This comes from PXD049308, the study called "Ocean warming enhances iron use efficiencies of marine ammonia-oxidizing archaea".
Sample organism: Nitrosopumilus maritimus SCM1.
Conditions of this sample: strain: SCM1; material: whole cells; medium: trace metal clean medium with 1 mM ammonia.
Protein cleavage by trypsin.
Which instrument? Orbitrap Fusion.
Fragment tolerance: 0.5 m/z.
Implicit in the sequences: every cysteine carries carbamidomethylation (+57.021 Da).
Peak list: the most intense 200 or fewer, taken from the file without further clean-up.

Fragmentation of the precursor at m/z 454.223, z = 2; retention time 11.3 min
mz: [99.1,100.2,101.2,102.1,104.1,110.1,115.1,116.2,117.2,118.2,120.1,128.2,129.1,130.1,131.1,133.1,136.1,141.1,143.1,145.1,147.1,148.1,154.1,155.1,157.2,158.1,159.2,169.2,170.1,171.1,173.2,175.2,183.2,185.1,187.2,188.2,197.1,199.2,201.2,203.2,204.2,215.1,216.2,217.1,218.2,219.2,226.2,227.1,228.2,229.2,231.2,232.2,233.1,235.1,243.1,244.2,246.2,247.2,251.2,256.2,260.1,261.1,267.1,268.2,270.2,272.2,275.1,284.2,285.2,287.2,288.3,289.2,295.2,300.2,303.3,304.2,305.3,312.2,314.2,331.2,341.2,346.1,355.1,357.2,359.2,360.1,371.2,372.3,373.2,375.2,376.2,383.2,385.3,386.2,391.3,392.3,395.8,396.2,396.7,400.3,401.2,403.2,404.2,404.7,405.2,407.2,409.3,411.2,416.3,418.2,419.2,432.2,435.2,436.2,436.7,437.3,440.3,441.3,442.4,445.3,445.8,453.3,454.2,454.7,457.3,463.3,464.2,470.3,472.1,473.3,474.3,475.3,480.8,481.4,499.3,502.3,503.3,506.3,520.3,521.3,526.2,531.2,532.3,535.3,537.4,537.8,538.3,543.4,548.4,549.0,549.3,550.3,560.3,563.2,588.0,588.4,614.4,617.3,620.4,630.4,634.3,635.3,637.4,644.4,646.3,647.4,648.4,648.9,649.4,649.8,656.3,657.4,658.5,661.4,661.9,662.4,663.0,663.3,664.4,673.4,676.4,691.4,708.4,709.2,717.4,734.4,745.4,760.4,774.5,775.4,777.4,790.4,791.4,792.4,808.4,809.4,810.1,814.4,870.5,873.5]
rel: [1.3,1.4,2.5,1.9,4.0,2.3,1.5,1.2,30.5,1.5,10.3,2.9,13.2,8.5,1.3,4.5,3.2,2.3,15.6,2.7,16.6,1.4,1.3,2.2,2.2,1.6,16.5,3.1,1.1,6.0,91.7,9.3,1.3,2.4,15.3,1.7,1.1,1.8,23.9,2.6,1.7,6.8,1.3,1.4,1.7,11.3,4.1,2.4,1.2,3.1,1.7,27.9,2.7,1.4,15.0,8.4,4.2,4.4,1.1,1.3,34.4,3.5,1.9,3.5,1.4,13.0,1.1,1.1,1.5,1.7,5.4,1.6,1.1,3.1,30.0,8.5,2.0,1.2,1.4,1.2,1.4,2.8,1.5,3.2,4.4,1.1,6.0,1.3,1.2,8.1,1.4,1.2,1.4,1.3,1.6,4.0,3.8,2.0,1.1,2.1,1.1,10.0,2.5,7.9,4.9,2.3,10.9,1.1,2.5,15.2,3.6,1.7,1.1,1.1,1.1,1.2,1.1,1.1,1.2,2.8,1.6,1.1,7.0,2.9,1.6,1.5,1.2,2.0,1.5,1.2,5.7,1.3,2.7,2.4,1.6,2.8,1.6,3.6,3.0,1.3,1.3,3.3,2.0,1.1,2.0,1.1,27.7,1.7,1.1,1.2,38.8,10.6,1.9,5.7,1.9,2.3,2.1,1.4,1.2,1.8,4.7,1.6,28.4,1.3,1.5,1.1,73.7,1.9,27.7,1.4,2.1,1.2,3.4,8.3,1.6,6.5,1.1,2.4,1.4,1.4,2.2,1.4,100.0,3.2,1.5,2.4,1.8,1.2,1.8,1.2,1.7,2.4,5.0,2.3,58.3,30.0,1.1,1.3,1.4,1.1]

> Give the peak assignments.
147.1 is y1, 246.2 is y2, 303.3 is y3, 418.2 is y4, 549.3 is y5, 648.4 is y6, 808.4 is y7, 260.1 is b2, 359.2 is b3, 129.1 is y1-H2O, 400.3 is y4-H2O, 790.4 is y7-H2O, 791.4 is y7-NH3, 243.1 is b2-NH3, 232.2 is a2, 104.1 is immonium M, 360.1 is b3 M+1, 419.2 is y4 M+1, 550.3 is y5 M+1, 792.4 is y7-NH3 M+1, 809.4 is y7 M+1

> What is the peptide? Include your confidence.
VCVMDGVK
Estimated confidence: almost certain, 99%

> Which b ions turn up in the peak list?
b2 and b3.

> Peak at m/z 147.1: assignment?
Peak m/z 147.1 -> y1: the last residue (K), charge 1+.

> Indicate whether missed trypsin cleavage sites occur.
None were missed.